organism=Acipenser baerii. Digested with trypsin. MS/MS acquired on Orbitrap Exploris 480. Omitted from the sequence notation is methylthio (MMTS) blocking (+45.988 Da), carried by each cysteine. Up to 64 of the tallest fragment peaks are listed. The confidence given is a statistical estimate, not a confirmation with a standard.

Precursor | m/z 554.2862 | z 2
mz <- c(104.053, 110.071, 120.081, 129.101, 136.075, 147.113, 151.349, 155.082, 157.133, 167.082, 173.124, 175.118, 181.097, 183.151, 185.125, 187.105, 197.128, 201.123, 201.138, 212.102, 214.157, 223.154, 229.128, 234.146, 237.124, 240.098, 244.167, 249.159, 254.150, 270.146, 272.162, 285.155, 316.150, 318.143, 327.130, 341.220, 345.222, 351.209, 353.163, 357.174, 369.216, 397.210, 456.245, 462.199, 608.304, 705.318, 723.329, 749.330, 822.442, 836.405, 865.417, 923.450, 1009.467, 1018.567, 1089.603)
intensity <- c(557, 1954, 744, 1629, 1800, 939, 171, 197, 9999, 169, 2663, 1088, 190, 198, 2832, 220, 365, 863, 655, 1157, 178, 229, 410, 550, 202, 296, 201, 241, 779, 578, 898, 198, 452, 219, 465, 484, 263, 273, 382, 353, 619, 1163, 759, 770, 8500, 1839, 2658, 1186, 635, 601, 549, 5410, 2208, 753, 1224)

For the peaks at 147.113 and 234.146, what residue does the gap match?
The gap is 87.033, which matches serine (S), residue mass 87.032.

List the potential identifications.
AISIDPNYSK - near certain

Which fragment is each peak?
129.101 → y1-H2O
136.075 → imm. Y
147.113 → y1
157.133 → a2
185.125 → b2
201.123 → internal IS
212.102 → internal PN
234.146 → y2
244.167 → a3
254.150 → b3-H2O
272.162 → b3
316.150 → internal SID
327.130 → internal DPN
353.163 → y6-H2O^2+
397.210 → y3
462.199 → internal PNYS
608.304 → y5
705.318 → y6-H2O
723.329 → y6
836.405 → y7
923.450 → y8

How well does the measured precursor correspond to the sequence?
With a calculated m/z of 554.2877, the error comes to -2.7 ppm.

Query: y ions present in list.
y1, y2, y3, y5, y6, y7 and y8.

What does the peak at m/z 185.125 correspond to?
The peak at m/z 185.125 comes from b2, that is, the first 2 residues (AI), charge 1+.